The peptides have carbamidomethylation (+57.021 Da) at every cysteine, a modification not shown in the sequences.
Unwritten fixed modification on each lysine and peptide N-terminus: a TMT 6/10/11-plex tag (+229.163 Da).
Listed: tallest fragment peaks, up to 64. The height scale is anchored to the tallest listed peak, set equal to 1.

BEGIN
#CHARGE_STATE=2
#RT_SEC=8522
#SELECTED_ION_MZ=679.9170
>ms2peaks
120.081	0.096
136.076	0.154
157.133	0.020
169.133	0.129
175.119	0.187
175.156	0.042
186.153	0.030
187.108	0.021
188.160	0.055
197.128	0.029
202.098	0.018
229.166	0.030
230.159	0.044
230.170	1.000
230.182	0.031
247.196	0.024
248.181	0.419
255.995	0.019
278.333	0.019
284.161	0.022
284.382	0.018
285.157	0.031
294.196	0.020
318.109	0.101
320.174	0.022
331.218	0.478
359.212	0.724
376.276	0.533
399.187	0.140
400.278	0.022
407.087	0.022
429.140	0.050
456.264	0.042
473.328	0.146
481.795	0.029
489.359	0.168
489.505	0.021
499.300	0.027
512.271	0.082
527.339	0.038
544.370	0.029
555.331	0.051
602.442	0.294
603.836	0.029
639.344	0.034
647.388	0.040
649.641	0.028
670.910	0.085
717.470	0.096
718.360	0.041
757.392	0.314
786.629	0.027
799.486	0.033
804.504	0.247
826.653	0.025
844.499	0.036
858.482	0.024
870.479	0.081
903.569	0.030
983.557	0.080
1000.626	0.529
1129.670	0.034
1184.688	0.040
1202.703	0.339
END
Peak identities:
376.276 → y1 +K
489.359 → y2 +L
602.442 → y3 +I
717.470 → y4 +D
804.504 → y5 +S
903.569 → y6 +V
1000.626 → y7 +P
359.212 → b1 +E
456.264 → b2 +P
555.331 → b3 +V
757.392 → b5 +SD
870.479 → b6 +I
983.557 → b7 +L
331.218 → a1
527.339 → a3
670.910 → prec-H2O(2+)
169.133 → internal-PV-CO
187.108 → internal-VS
197.128 → internal-PV
284.161 → internal-PVS
399.187 → internal-PVSD
512.271 → internal-PVSDI
230.170 → cleaved tag
Best candidate: EPVSDILK - 99%
Mods: only the fixed ones; Monoisotopic mass: 1357.8223 Da; Bonds covered: 7 of 7; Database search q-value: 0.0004; Protein match: Ectonucleotide pyrophosphatase/phosphodiesterase family member 1 (ENPP1, P22413); Protein positions: 906-913; Taxon: Homo sapiens; Residues whose order the peaks leave open: none

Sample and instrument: The sample under study is from Homo sapiens. Sample details: material: lung tissue; clinical group: never-smoker lung adenocarcinoma without EGFR or ALK alteration; extract: tryptic peptides, high-pH reversed-phase fraction, global proteome; fraction: 11. Peptides were generated by digestion with trypsin. Peptides were fragmented with HCD and the spectra were recorded on Q Exactive.